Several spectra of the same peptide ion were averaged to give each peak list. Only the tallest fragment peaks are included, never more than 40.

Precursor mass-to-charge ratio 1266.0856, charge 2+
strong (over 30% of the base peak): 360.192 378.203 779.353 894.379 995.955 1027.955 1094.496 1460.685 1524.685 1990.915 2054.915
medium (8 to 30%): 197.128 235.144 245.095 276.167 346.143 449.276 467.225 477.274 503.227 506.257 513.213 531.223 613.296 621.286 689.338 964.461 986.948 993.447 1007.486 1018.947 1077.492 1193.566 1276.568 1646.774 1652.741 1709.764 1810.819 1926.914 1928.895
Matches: {"ITYVPM(ox)TGGAPSM(ox)VTVDGTDTETR": "99%"}
Mods: oxidation on M6 and oxidation on M13
Formula: C105H171N27O41S2
Residues whose order the peaks leave open: I1-Y3, P5-M6, G9-A10, P11-M13, G18-T19, T21-E22, T23-R24
Annotated peaks: 276.17 y2; 506.26 y4; 621.29 y5; 779.35 y7; 894.38 y8; 993.45 y9; 1094.50 y10; 1193.57 y11; 1524.69 y14; 1652.74 y16; 1709.76 y17; 1810.82 y18; 2054.92 y20; 1027.96 y20^2; 1077.49 y21^2; 378.20 b3; 477.27 b4; 1007.49 b10; 1460.69 y14-CH4SO; 1990.92 y20-CH4SO; 995.96 y20-CH4SO^2; 1018.95 y20-H2O^2; 197.13 b2-H2O; 360.19 b3-H2O; 449.28 a4; 245.10 int. PM(ox); 346.14 int. PM(ox)T; 531.22 int. PM(ox)TGGA

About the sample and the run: The sample is from Mus musculus. Fragmentation was done with HCD.